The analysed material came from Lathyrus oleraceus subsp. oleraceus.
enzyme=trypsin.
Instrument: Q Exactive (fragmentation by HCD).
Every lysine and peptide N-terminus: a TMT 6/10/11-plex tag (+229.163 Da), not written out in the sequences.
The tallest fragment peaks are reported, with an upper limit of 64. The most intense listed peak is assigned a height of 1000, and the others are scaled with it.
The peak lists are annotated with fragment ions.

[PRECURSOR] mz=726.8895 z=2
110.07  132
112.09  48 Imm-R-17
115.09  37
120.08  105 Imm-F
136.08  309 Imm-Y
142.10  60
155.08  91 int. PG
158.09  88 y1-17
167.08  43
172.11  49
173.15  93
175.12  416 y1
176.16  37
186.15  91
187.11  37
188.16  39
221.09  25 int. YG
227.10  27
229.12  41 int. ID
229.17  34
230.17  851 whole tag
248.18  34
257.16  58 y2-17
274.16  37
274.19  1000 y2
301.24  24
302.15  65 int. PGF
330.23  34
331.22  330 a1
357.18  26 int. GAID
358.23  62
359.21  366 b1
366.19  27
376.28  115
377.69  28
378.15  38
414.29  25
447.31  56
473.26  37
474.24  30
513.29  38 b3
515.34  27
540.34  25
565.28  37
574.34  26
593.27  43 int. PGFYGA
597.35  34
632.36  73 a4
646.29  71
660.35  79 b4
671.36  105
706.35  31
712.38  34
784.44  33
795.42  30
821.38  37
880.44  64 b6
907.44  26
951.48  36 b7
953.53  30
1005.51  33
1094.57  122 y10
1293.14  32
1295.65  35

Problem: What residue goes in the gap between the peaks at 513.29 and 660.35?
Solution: Difference 147.06, in line with phenylalanine (F) (residue mass 147.07).

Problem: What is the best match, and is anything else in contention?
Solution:
1. EPGFYGAIDVR 0.99

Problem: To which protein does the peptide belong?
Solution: Xaa-Pro dipeptidase (KIW84_070578, A0A9D4VI62, Pisum sativum), residues 74 to 84.